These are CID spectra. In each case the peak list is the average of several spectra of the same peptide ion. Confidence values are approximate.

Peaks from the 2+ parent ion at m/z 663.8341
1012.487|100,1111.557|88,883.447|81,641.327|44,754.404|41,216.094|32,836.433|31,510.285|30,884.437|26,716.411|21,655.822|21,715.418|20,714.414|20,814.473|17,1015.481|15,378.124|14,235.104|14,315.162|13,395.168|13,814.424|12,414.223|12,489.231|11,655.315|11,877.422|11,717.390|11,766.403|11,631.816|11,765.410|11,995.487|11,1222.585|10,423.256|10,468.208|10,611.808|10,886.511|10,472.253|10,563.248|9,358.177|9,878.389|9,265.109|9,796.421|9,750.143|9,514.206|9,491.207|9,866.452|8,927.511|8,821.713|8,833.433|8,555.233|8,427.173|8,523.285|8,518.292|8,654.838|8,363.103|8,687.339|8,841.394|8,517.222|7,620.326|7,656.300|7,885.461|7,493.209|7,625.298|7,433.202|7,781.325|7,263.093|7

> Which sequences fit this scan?
SQVEEIMSYLK
Chance of being right: 0.99

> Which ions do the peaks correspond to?
- y8, 1012.487
- y9, 1111.557
- y7, 883.447
- y5, 641.327
- y6, 754.404
- b2, 216.094
- y4, 510.285
- y7+i, 884.437
- b3, 315.162
- precursor-NH3²⁺, 655.315
- y10-NH3, 1222.585
- y3, 423.256
- b5-H2O, 555.233
- b4-NH3, 427.173

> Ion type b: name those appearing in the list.
b2 and b3.